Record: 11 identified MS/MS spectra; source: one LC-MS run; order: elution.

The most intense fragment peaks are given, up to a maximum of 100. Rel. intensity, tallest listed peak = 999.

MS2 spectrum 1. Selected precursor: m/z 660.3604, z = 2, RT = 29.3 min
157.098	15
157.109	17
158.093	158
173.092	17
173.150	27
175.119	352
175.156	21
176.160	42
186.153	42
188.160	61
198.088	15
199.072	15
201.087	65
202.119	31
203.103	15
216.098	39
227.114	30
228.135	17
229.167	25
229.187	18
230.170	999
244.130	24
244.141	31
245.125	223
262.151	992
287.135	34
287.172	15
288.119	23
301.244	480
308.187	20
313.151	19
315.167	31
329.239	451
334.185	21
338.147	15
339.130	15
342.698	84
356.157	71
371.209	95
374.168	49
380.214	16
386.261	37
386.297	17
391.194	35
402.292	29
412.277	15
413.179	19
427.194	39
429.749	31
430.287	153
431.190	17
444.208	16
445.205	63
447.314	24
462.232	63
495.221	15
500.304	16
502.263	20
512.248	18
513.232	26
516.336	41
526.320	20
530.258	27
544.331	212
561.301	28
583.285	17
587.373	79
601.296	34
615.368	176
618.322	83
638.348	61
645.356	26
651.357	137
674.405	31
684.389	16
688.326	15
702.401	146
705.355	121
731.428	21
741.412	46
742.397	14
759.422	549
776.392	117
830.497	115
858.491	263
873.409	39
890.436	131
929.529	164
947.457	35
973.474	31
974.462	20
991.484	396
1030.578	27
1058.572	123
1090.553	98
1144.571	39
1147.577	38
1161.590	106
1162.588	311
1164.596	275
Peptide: (tmt)-VTNASGVAESR
Estimated probability: 0.99
Alternatives: none
Precursor error: +1.4 ppm
Protein's organism: Drosophila melanogaster
Measured neutral mass: 1318.706 Da
Marked peaks: 157.098 = int. GV; 157.109 = y1-H2O; 158.093 = y1-NH3; 173.092 = int. AE-CO; 175.119 = y1; 198.088 = int. TN-H2O; 201.087 = int. AE; 216.098 = int. TN; 228.135 = int. GVA; 230.170 = whole tag; 244.130 = int. SGV; 244.141 = y2-H2O; 245.125 = y2-NH3; 262.151 = y2; 287.135 = int. TNA; 288.119 = int. AES; 301.244 = a1; 315.167 = int. ASGV; 329.239 = b1; 374.168 = y3-NH3; 391.194 = y3; 402.292 = a2; 412.277 = b2-H2O; 430.287 = b2; 445.205 = y4-NH3; 462.232 = y4; 516.336 = a3; 526.320 = b3-H2O; 544.331 = b3; 561.301 = y5; 587.373 = a4; 601.296 = y6-NH3; 615.368 = b4; 618.322 = y6; 651.357 = precursor-H2O²⁺; 674.405 = a5; 684.389 = b5-H2O; 688.326 = y7-NH3; 702.401 = b5; 705.355 = y7; 731.428 = a6; 741.412 = b6-H2O; 742.397 = b6-NH3; 759.422 = b6; 776.392 = y8; 830.497 = a7; 858.491 = b7; 873.409 = y9-NH3; 890.436 = y9; 929.529 = b8; 973.474 = y10-H2O; 974.462 = y10-NH3; 991.484 = y10; 1030.578 = a9; 1058.572 = b9

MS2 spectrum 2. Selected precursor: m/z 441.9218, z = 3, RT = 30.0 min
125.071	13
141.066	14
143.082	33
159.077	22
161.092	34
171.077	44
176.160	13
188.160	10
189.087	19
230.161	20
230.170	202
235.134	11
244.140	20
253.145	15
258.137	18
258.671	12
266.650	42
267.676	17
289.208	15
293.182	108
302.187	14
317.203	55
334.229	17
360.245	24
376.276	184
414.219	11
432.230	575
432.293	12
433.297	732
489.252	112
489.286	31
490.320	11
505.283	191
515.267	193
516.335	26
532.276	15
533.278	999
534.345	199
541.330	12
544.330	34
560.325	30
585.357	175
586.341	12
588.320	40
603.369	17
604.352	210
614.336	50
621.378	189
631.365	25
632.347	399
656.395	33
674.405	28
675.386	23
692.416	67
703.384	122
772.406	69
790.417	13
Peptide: (tmt)-SDTVASTGK(tmt)
Estimated probability: 0.99
Alternatives: none
Precursor error: -0.9 ppm
Measured neutral mass: 1322.744 Da
Marked peaks: 141.066 = int. AS-H2O; 159.077 = int. AS; 161.092 = int. ST-CO; 171.077 = int. ST-H2O; 189.087 = int. ST; 230.170 = whole tag; 258.671 = y3-H2O²⁺; 267.676 = y3²⁺; 289.208 = a1; 302.187 = y4-H2O²⁺; 317.203 = b1; 376.276 = y1; 414.219 = b2-H2O; 432.230 = b2; 433.297 = y2; 505.283 = a3; 515.267 = b3-H2O; 516.335 = y3-H2O; 533.278 = b3; 534.345 = y3; 603.369 = y4-H2O; 604.352 = y4-NH3; 614.336 = b4-H2O; 621.378 = y4; 632.347 = b4; 674.405 = y5-H2O; 675.386 = y5-NH3; 692.416 = y5; 703.384 = b5; 772.406 = b6-H2O; 790.417 = b6

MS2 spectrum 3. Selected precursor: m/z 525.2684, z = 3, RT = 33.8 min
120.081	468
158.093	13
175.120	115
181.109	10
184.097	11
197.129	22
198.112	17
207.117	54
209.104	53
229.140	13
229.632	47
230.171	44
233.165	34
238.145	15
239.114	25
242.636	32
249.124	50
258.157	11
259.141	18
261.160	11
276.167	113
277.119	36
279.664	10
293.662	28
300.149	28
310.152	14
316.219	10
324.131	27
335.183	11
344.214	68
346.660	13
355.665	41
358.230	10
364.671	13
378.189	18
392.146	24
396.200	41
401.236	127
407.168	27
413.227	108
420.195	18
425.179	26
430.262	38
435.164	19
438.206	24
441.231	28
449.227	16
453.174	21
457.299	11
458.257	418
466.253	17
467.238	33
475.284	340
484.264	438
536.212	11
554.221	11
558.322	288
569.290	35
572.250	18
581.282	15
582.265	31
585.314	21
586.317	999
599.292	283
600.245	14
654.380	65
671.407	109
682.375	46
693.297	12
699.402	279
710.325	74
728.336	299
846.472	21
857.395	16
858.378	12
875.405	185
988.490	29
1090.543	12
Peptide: (tmt)-NGGQLFEDAHTR
Estimated probability: 0.99
Alternatives: none
Precursor error: -0.9 ppm
Measured neutral mass: 1572.783 Da
Marked peaks: 120.081 = F immonium; 158.093 = y1-NH3; 175.120 = y1; 181.109 = int. AH-CO; 198.112 = y3-H2O²⁺; 207.117 = y3²⁺; 209.104 = int. AH; 230.171 = whole tag; 233.165 = int. LF-CO; 239.114 = int. HT; 242.636 = y4²⁺; 249.124 = int. FE-CO; 258.157 = y2-H2O; 259.141 = y2-NH3; 261.160 = int. LF; 276.167 = y2; 277.119 = int. FE; 300.149 = y5²⁺; 310.152 = int. AHT; 316.219 = a1; 324.131 = int. DAH; 344.214 = b1; 355.665 = y6-H2O²⁺; 364.671 = y6²⁺; 392.146 = int. FED; 396.200 = y3-NH3; 401.236 = b2; 413.227 = y3; 425.179 = int. DAHT; 430.262 = a3; 438.206 = y7²⁺; 441.231 = b3-NH3; 453.174 = int. EDAH; 458.257 = b3; 466.253 = y4-H2O; 467.238 = y4-NH3; 484.264 = y4; 558.322 = a4; 569.290 = b4-NH3; 581.282 = y5-H2O; 582.265 = y5-NH3; 586.317 = b4; 599.292 = y5; 671.407 = a5; 682.375 = b5-NH3; 699.402 = b5; 710.325 = y6-H2O; 728.336 = y6; 846.472 = b6; 857.395 = y7-H2O; 858.378 = y7-NH3; 875.405 = y7; 988.490 = y8; 1090.543 = b8

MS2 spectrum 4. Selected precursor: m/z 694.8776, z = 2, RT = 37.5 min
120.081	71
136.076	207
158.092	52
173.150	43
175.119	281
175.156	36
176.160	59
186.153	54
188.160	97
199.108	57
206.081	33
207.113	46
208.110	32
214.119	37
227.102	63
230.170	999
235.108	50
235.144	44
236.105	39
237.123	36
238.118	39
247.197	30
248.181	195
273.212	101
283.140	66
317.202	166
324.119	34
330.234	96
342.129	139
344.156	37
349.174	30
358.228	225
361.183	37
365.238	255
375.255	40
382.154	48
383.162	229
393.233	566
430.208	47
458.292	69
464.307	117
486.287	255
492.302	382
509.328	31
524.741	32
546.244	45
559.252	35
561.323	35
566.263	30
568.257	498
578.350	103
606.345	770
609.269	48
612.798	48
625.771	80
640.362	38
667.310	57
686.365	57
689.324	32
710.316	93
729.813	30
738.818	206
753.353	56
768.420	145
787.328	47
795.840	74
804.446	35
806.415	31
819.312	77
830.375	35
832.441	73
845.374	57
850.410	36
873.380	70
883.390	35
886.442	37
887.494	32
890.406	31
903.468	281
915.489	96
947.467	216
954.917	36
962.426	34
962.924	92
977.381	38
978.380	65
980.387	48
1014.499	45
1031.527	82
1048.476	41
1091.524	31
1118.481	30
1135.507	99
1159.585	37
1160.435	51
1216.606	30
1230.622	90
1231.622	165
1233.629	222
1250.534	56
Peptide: (tmt)-QQPGQFIGER
Estimated probability: 0.99
Alternatives: none
Precursor error: -0.3 ppm
Protein's organism: Drosophila melanogaster
Measured neutral mass: 1387.741 Da
Marked peaks: 120.081 = F immonium; 158.092 = y1-NH3; 175.119 = y1; 230.170 = whole tag; 330.234 = a1; 344.156 = y3-NH3; 358.228 = b1; 361.183 = y3; 458.292 = a2; 486.287 = b2; 640.362 = b4; 686.365 = precursor-NH3²⁺; 768.420 = b5; 806.415 = y7; 886.442 = y8-NH3; 887.494 = a6; 903.468 = y8; 915.489 = b6; 1014.499 = y9-NH3; 1031.527 = y9

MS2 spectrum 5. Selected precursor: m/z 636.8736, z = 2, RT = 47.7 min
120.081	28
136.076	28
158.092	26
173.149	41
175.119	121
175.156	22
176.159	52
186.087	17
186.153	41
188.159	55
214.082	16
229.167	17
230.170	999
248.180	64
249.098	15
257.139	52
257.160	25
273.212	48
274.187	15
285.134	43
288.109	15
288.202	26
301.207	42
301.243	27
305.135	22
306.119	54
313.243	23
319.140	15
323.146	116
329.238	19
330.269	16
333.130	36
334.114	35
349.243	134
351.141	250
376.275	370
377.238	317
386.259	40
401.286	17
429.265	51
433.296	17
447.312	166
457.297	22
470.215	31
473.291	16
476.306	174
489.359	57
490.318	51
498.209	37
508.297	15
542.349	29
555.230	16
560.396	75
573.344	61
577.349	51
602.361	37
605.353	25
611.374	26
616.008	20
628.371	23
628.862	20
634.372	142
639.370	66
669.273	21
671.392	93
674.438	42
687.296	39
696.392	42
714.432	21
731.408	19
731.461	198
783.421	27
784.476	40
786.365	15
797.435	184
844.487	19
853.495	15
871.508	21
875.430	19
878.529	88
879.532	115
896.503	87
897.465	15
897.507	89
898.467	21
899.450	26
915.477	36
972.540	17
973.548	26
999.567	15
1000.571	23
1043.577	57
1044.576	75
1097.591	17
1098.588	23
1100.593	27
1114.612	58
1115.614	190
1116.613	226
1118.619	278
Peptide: (tmt)-AQLELSQVR
Estimated probability: 0.90
Alternatives: none
Precursor error: -5.8 ppm
Measured neutral mass: 1271.733 Da
Marked peaks: 158.092 = y1-NH3; 175.119 = y1; 230.170 = whole tag; 257.160 = y2-NH3; 273.212 = a1; 274.187 = y2; 301.207 = b1; 429.265 = b2; 542.349 = b3; 602.361 = y5; 671.392 = b4; 731.408 = y6; 784.476 = b5; 844.487 = y7; 853.495 = b6-H2O; 871.508 = b6; 972.540 = y8; 999.567 = b7

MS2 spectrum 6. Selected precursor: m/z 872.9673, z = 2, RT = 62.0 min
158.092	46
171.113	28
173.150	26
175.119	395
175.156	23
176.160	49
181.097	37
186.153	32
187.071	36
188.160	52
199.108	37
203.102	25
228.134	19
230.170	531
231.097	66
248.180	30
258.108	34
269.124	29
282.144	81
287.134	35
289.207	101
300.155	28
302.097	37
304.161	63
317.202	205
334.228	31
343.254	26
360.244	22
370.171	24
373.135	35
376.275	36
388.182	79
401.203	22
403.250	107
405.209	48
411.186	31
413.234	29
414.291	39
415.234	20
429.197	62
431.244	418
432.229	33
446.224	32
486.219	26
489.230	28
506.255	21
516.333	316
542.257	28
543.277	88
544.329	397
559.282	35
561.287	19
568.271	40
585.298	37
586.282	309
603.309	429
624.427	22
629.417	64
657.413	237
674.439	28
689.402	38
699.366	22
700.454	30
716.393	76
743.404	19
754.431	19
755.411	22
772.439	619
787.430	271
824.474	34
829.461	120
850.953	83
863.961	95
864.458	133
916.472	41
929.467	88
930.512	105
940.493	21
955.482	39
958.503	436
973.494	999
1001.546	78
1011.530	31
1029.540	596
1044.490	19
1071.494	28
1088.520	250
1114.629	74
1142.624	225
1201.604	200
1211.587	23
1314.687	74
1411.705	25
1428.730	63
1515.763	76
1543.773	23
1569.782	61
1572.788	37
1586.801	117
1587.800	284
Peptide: (tmt)-SNLLDGEAIPTTER
Estimated probability: 0.99
Alternatives: none
Precursor error: -0.3 ppm
Protein's organism: Drosophila melanogaster
Measured neutral mass: 1743.920 Da
Marked peaks: 158.092 = y1-NH3; 171.113 = int. PT-CO; 175.119 = y1; 181.097 = int. PT-H2O; 187.071 = int. GE; 199.108 = int. PT; 203.102 = int. TT; 228.134 = int. NL; 230.170 = whole tag; 231.097 = int. TE; 258.108 = int. GEA; 282.144 = int. PTT-H2O; 287.134 = y2-NH3; 289.207 = a1; 300.155 = int. PTT; 302.097 = int. DGE; 304.161 = y2; 317.202 = b1; 373.135 = int. DGEA; 388.182 = y3-NH3; 403.250 = a2; 405.209 = y3; 413.234 = b2-H2O; 429.197 = int. PTTE; 431.244 = b2; 489.230 = y4-NH3; 506.255 = y4; 516.333 = a3; 544.329 = b3; 585.298 = y5-H2O; 586.282 = y5-NH3; 603.309 = y5; 629.417 = a4; 657.413 = b4; 699.366 = y6-NH3; 716.393 = y6; 754.431 = b5-H2O; 755.411 = b5-NH3; 772.439 = b5; 787.430 = y7; 829.461 = b6; 863.961 = precursor-H2O²⁺; 864.458 = precursor-NH3²⁺; 916.472 = y8; 930.512 = a7; 940.493 = b7-H2O; 955.482 = y9-H2O; 958.503 = b7; 973.494 = y9; 1001.546 = a8; 1011.530 = b8-H2O; 1029.540 = b8; 1071.494 = y10-NH3; 1088.520 = y10; 1114.629 = a9; 1142.624 = b9; 1201.604 = y11; 1314.687 = y12; 1411.705 = y13-NH3; 1428.730 = y13

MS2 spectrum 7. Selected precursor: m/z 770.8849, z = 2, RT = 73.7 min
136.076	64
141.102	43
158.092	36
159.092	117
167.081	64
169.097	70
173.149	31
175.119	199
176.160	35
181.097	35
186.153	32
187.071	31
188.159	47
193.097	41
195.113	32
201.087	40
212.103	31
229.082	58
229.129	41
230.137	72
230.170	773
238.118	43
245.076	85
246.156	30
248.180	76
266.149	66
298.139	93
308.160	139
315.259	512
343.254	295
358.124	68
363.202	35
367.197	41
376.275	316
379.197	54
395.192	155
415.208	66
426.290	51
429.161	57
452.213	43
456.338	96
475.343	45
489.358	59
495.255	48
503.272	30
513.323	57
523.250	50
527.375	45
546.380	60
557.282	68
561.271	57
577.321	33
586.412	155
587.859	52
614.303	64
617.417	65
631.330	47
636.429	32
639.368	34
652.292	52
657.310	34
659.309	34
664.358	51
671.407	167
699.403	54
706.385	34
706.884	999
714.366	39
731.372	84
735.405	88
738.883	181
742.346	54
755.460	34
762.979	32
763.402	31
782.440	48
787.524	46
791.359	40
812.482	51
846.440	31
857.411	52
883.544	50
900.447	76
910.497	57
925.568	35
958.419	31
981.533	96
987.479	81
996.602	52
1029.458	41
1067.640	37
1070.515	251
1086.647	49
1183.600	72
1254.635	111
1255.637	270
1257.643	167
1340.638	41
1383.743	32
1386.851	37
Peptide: (tmt)-IM(ox)SWM(ox)QAWAR
Estimated probability: 0.99
Alternatives: none
Precursor error: +1.5 ppm
Measured neutral mass: 1539.755 Da
Marked peaks: 158.092 = y1-NH3; 159.092 = W immonium; 175.119 = y1; 229.129 = y2-NH3; 230.170 = whole tag; 246.156 = y2; 315.259 = a1; 343.254 = b1; 415.208 = y3-NH3; 426.290 = b2-CH4SO; 503.272 = y4; 513.323 = b3-CH4SO; 577.321 = b3; 614.303 = y5-NH3; 631.330 = y5; 699.403 = b4-CH4SO; 714.366 = y6-CH4SO; 735.405 = a4; 738.883 = precursor-CH4SO²⁺; 763.402 = b4; 846.440 = b5-CH4SO; 900.447 = y7-CH4SO; 987.479 = y8-CH4SO

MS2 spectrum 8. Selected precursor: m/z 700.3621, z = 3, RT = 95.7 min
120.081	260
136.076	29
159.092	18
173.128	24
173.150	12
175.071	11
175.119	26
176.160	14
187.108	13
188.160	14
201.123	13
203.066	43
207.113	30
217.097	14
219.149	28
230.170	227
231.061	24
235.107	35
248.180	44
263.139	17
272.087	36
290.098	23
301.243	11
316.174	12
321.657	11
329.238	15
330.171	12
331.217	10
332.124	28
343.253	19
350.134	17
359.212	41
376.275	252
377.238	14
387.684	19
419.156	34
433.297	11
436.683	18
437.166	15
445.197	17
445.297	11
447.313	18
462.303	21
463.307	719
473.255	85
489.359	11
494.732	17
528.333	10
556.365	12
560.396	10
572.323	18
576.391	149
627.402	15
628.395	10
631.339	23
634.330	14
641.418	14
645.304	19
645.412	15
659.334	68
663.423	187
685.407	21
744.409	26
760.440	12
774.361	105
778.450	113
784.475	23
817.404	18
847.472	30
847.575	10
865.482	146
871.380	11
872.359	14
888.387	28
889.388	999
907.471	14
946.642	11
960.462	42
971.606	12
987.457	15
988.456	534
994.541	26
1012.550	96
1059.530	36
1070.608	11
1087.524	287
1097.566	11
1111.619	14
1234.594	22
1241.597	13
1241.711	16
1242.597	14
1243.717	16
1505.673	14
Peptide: (tmt)-ENWDDVVFSDSISK(tmt)
Estimated probability: 0.99
Alternatives: none
Precursor error: +1.0 ppm
Measured neutral mass: 2098.064 Da
Marked peaks: 120.081 = F immonium; 159.092 = W immonium; 173.128 = int. SI-CO; 175.071 = int. SD-CO; 201.123 = int. SI; 203.066 = int. SD; 207.113 = int. FS-CO; 217.097 = int. FS-H2O; 230.170 = whole tag; 231.061 = int. DD; 235.107 = int. FS; 272.087 = int. SDS-H2O; 290.098 = int. SDS; 331.217 = a1; 332.124 = int. FSD-H2O; 350.134 = int. FSD; 359.212 = b1; 376.275 = y1; 437.166 = int. FSDS; 445.297 = y2-H2O; 463.307 = y2; 473.255 = b2; 576.391 = y3; 631.339 = a3; 645.412 = y4-H2O; 659.334 = b3; 663.423 = y4; 760.440 = y5-H2O; 774.361 = b4; 778.450 = y5; 847.472 = y6-H2O; 865.482 = y6; 871.380 = b5-H2O; 872.359 = b5-NH3; 889.388 = b5; 960.462 = a6; 988.456 = b6; 994.541 = y7-H2O; 1012.550 = y7; 1059.530 = a7; 1087.524 = b7; 1111.619 = y8; 1234.594 = b8; 1505.673 = b11-H2O

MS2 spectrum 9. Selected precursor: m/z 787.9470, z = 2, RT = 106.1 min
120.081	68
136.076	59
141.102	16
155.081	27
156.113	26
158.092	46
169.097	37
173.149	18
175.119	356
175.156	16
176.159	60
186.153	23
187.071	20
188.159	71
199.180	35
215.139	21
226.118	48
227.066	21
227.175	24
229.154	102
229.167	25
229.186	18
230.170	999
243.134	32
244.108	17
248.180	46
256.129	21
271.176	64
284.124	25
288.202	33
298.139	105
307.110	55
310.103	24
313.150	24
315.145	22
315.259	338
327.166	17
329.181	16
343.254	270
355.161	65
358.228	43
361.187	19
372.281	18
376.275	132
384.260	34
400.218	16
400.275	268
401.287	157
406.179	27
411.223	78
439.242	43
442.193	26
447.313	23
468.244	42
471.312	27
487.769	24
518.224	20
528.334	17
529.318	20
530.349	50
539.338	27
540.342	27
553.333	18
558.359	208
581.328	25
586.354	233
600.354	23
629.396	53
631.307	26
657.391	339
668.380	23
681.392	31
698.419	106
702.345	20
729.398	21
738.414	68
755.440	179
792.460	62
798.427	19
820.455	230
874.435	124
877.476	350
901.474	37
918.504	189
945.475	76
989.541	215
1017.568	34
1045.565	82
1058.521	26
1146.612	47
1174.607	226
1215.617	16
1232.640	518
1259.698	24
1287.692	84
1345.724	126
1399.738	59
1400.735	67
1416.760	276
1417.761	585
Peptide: (tmt)-IGWAYGPAELIR
Estimated probability: 0.99
Alternatives: none
Precursor error: -1.6 ppm
Protein's organism: Drosophila melanogaster
Measured neutral mass: 1573.879 Da
Marked peaks: 136.076 = Y immonium; 141.102 = int. PA-CO; 155.081 = int. GP; 158.092 = y1-NH3; 169.097 = int. PA; 175.119 = y1; 199.180 = int. LI-CO; 215.139 = int. EL-CO; 226.118 = int. GPA; 227.175 = int. LI; 230.170 = whole tag; 243.134 = int. EL; 244.108 = int. GW; 271.176 = y2-NH3; 288.202 = y2; 298.139 = int. PAE; 315.145 = int. GWA; 315.259 = a1; 343.254 = b1; 355.161 = int. GPAE; 372.281 = a2; 384.260 = y3-NH3; 400.275 = b2; 401.287 = y3; 411.223 = int. PAEL; 558.359 = a3; 586.354 = b3; 629.396 = a4; 657.391 = b4; 681.392 = y6-NH3; 698.419 = y6; 738.414 = y7-NH3; 755.440 = y7; 792.460 = a5; 820.455 = b5; 877.476 = b6; 901.474 = y8-NH3; 918.504 = y8; 989.541 = y9; 1017.568 = a8; 1045.565 = b8; 1146.612 = a9; 1174.607 = b9; 1215.617 = y11-NH3; 1232.640 = y11; 1259.698 = a10; 1287.692 = b10

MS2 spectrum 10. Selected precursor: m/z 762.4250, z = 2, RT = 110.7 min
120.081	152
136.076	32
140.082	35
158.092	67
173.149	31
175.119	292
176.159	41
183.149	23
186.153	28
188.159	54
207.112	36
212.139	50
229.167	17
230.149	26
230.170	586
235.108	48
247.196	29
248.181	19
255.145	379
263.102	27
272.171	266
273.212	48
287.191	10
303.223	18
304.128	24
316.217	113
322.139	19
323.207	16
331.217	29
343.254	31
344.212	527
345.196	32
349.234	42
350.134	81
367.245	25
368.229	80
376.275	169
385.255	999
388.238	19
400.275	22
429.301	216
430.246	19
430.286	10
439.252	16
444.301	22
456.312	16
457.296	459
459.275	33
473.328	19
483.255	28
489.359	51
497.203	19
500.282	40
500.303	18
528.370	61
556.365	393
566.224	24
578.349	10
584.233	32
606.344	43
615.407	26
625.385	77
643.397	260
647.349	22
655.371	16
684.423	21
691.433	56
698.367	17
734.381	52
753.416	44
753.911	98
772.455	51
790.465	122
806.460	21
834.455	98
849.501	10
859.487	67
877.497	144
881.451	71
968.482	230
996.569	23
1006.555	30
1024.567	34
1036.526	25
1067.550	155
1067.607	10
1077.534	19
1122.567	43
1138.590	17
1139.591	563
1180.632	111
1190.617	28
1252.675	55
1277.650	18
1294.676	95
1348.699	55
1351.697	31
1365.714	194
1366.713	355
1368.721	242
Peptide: (tmt)-NLVSFSFDLPR
Estimated probability: 0.99
Alternatives: none
Precursor error: +0.5 ppm
Protein's organism: Drosophila melanogaster
Measured neutral mass: 1522.835 Da
Marked peaks: 120.081 = F immonium; 158.092 = y1-NH3; 175.119 = y1; 207.112 = int. SF-CO; 230.170 = whole tag; 235.108 = int. SF; 255.145 = y2-NH3; 263.102 = int. FD; 272.171 = y2; 304.128 = int. SFS-H2O; 316.217 = a1; 322.139 = int. SFS; 344.212 = b1; 350.134 = int. SFD; 367.245 = y3-H2O; 368.229 = y3-NH3; 385.255 = y3; 429.301 = a2; 457.296 = b2; 483.255 = y4-NH3; 497.203 = int. FSFD; 500.282 = y4; 528.370 = a3; 556.365 = b3; 625.385 = b4-H2O; 643.397 = b4; 647.349 = y5; 734.381 = y6; 753.416 = precursor-H2O²⁺; 753.911 = precursor-NH3²⁺; 772.455 = b5-H2O; 790.465 = b5; 849.501 = a6; 859.487 = b6-H2O; 877.497 = b6; 881.451 = y7; 968.482 = y8; 996.569 = a7; 1006.555 = b7-H2O; 1024.567 = b7; 1067.550 = y9; 1122.567 = b8-NH3; 1139.591 = b8; 1180.632 = y10; 1252.675 = b9

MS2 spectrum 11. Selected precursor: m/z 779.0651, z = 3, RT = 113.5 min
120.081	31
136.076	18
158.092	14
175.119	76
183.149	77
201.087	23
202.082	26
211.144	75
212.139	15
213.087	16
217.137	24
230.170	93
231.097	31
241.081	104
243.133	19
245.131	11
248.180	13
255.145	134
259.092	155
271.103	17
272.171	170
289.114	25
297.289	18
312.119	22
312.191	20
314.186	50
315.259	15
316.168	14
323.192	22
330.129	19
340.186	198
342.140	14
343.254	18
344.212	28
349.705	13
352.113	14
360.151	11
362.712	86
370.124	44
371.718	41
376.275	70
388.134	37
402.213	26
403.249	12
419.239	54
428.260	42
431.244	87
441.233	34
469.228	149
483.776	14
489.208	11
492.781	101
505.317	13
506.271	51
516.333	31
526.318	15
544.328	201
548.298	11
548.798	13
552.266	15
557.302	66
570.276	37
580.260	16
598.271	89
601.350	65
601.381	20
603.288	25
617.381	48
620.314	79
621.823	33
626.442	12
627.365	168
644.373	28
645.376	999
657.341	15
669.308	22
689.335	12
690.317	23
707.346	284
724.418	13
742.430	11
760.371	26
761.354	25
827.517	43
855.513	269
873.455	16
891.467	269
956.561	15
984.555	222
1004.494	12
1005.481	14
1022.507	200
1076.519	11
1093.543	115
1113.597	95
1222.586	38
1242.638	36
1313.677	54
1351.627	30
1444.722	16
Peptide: (tmt)-NSLTPLEEEAMLASNSFPR
Estimated probability: 0.99
Alternatives: none
Precursor error: +0.3 ppm
Protein's organism: Drosophila melanogaster
Measured neutral mass: 2334.173 Da
Marked peaks: 120.081 = F immonium; 158.092 = y1-NH3; 175.119 = y1; 183.149 = int. PL-CO; 201.087 = int. EA; 202.082 = int. SN; 211.144 = int. PL; 217.137 = int. ML-CO; 230.170 = whole tag; 231.097 = int. EE-CO; 241.081 = int. EE-H2O; 243.133 = int. LE; 245.131 = int. ML; 255.145 = y2-NH3; 259.092 = int. EE; 271.103 = int. SNS-H2O; 272.171 = y2; 289.114 = int. SNS; 312.119 = int. EEA-H2O; 312.191 = int. LTP; 316.168 = int. AML; 330.129 = int. EEA; 340.186 = int. PLE; 344.212 = b1; 360.151 = int. ASNS; 370.124 = int. EEE-H2O; 388.134 = int. EEE; 402.213 = y3-NH3; 403.249 = a2; 419.239 = y3; 431.244 = b2; 441.233 = int. TPLE; 469.228 = int. PLEE; 506.271 = y4; 516.333 = a3; 526.318 = b3-H2O; 544.328 = b3; 598.271 = int. PLEEE; 603.288 = y5-NH3; 617.381 = a4; 620.314 = y5; 627.365 = b4-H2O; 645.376 = b4; 669.308 = int. PLEEEA; 689.335 = y6-H2O; 690.317 = y6-NH3; 707.346 = y6; 724.418 = b5-H2O; 742.430 = b5; 760.371 = y7-H2O; 761.354 = y7-NH3; 827.517 = a6; 855.513 = b6; 873.455 = y8-H2O; 891.467 = y8; 956.561 = a7; 984.555 = b7; 1004.494 = y9-H2O; 1005.481 = y9-NH3; 1022.507 = y9; 1076.519 = y10-NH3; 1093.543 = y10; 1113.597 = b8; 1222.586 = y11; 1242.638 = b9; 1313.677 = b10; 1351.627 = y12; 1444.722 = b11

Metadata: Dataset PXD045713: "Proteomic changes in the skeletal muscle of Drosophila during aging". The analysed material came from Drosophila melanogaster. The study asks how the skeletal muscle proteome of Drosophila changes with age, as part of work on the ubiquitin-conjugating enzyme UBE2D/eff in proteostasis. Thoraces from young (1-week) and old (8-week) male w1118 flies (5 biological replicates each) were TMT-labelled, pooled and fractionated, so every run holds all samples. Cleaved with trypsin. The fragmentation method was HCD, and the measurements were made on Orbitrap Fusion.